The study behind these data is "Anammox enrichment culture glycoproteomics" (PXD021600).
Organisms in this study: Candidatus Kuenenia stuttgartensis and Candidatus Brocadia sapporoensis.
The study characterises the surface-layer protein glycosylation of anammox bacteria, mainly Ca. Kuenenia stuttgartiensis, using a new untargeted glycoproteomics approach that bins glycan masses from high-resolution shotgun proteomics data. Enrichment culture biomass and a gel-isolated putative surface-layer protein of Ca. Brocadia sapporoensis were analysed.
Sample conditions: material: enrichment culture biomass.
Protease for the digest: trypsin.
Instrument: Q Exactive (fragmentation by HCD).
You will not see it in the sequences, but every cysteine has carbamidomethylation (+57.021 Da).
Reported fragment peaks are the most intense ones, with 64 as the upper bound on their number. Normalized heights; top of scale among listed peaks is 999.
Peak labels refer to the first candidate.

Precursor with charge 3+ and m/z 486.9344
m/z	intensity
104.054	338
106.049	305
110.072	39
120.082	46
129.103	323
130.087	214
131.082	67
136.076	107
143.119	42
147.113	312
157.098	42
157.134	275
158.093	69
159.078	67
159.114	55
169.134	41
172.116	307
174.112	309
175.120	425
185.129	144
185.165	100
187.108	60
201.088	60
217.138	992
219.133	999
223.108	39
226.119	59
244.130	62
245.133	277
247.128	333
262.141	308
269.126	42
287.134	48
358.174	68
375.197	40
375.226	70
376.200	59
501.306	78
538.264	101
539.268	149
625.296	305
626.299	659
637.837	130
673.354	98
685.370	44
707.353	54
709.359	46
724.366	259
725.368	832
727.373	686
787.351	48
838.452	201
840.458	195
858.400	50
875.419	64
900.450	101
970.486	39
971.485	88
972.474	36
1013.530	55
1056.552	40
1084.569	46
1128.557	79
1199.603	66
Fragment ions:
- 147.113: y1 +K
- 262.141: y2 +D
- 375.226: y3 +L
- 637.837: y11(2+)
- 673.354: y12(2+) +A
- 185.129: b2 +IA
- 971.485: b9
- 1084.569: b10 +L
- 129.103: y1-H2O
- 130.087: y1-NH3
- 244.130: y2-H2O
- 725.368: b7-H2O
- 157.134: a2
Likeliest peptide: IASAEDREVLLDK - 0.99
Formula: C62H107N17O23; Explained intensity: 25%; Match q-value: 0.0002; Protein match: Sulfate adenylyltransferase (sat, Q1Q354); Protein positions: 16-28; Residues whose order the peaks leave open: S3-V9